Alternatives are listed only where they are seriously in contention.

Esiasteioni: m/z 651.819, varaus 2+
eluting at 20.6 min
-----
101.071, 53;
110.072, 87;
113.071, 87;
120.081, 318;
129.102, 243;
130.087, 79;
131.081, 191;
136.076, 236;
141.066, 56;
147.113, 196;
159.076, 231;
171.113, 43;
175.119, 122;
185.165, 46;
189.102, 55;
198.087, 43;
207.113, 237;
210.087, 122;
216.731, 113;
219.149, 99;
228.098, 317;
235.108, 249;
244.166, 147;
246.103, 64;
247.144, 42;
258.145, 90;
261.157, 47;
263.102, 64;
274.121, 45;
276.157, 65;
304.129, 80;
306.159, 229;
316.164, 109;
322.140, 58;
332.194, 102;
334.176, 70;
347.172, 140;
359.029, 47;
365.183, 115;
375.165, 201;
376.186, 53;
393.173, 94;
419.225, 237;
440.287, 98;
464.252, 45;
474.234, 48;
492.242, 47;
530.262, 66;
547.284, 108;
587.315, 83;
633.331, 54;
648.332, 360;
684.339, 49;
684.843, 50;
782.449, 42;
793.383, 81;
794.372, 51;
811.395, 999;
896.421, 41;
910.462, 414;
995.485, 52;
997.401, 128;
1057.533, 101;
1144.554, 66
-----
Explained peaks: 147.11 = y1 +K; 332.19 = y3 +GQ; 419.23 = y4 +S; 547.28 = y5 +Q; 648.33 = y6 +T; 811.40 = y7 +Y; 910.46 = y8 +V; 1057.53 = y9 +F; 1144.55 = y10 +S; 159.08 = b2 +AS; 393.17 = b4 +SF; 492.24 = b5 +V; 129.10 = y1-H2O; 130.09 = y1-NH3; 258.15 = y2-NH3; 530.26 = y5-NH3; 793.38 = y7-H2O; 794.37 = y7-NH3; 141.07 = b2-H2O; 228.10 = b3-H2O; 375.17 = b4-H2O; 474.23 = b5-H2O; 131.08 = a2; 365.18 = a4; 464.25 = a5; 207.11 = int. SF-CO; 219.15 = int. FV-CO; 235.11 = int. SF; 247.14 = int. FV; 304.13 = int. SSF-H2O; 316.16 = int. SFV-H2O; 322.14 = int. SSF; 334.18 = int. SFV; 101.07 = imm. Q; 120.08 = imm. F; 136.08 = imm. Y
Putative IDs:
  ASSFVYTQSGQK (high, 99%)
Modified residues: none
Molecular formula: C57H87N15O20
Calculated monoisotopic mass: 1301.6252 Da
Share of listed intensity explained: 73%
Bonds covered: 9 of 11
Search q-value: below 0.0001
Observed mass: 1301.623 Da
Order not shown by the fragments: A1-S2, G10-Q11

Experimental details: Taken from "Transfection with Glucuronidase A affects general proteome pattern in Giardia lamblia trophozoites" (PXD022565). The sample was taken from Giardia duodenalis assemblage B. Experimental condition: strain: WBC6; material: trophozoites; genotype: wild type (untransfected); medium: modified TYI-S-33. Proteolysis: trypsin. How were the spectra acquired? On Q Exactive HF, using HCD.